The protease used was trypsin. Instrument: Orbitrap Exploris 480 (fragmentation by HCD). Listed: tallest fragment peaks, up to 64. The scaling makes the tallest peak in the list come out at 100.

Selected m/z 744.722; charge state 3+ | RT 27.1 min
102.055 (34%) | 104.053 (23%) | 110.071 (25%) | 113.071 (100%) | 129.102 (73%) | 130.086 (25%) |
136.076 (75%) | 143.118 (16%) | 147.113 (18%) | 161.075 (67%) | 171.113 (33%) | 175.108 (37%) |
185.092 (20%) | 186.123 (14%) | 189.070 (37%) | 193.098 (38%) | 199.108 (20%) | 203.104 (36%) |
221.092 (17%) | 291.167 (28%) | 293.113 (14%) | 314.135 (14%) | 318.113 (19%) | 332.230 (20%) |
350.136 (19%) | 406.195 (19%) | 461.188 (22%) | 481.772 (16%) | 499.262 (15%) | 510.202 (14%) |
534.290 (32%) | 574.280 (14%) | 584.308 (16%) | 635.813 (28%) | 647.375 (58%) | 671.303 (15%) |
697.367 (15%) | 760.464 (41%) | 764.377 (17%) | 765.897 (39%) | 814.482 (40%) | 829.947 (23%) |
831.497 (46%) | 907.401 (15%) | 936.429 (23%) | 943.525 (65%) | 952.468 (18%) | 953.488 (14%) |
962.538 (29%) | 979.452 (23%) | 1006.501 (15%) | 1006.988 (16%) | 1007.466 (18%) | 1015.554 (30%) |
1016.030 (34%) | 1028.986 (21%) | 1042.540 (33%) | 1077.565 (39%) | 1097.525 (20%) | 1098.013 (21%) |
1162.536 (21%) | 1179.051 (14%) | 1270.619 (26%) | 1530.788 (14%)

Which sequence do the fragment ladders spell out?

The precursor ion at m/z 744.722 carries charge 3+, so its neutral mass is 2231.144 Da.

In the y series, reading runs from the C-terminus and begins at water plus a proton (19.018):
y1 147.113: +128.095 = K
y3 291.167: +144.054 = a gap that could be G + S
y4 406.195: +115.028 = D
y5 534.290: +128.095 = K
y6 647.375: +113.085 = L/I
y7 760.464: +113.089 = L/I
y8 831.497: +71.033 = A
y9 962.538: +131.041 = M
y10 1077.565: +115.027 = D
y 1530.788: +453.223 = an unresolved gap
From the final y ion to the whole peptide (MH+): 701.36 = an unresolved gap

b ladder, starting at 1.007 for a proton, read from the N-terminus:
b2 203.104: +202.097 = a gap that could be A + M, or C + V, or T + T
b4 461.188: +258.084 = perhaps E + E
b 1270.619: +809.431 = an unresolved gap

Given the precursor mass, the b ion at 461.188 and the y ion at 1530.788 break bonds that are 241.18 apart: a gap that could be K + L/I

Sequence with mass gaps: [202.097 Da][258.084 Da][241.18 Da][453.223 Da]DMALLKD[144.054 Da]K. L is written for L/I.

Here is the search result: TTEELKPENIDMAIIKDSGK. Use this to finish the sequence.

202.097 Da is TT, whose residues add up to 202.095.
258.084 Da is EE, whose residues add up to 258.085.
241.18 Da is LK, whose residues add up to 241.179.
453.223 Da is PENI, whose residues add up to 453.222.
144.054 Da is SG, whose residues add up to 144.053.
The whole peptide comes to 2231.136 Da, against 2231.144 measured.

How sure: 99%
Fragment ions:
  102.06 immonium E
  104.05 immonium M
  129.10 y1-H2O
  130.09 y1-NH3
  147.11 y1
  175.11 a2
  185.09 b2-H2O
  186.12 y2-H2O
  203.10 b2
  291.17 y3
  314.14 b3-H2O
  318.11 internal-DMA
  406.20 y4
  461.19 b4
  481.77 y9 2+
  534.29 y5
  635.81 b11 2+
  647.38 y6
  760.46 y7
  765.90 y14 2+
  829.95 y15 2+
  831.50 y8
  962.54 y9
  1006.50 b18-NH3 2+
  1077.57 y10
  1270.62 b11
  1530.79 y14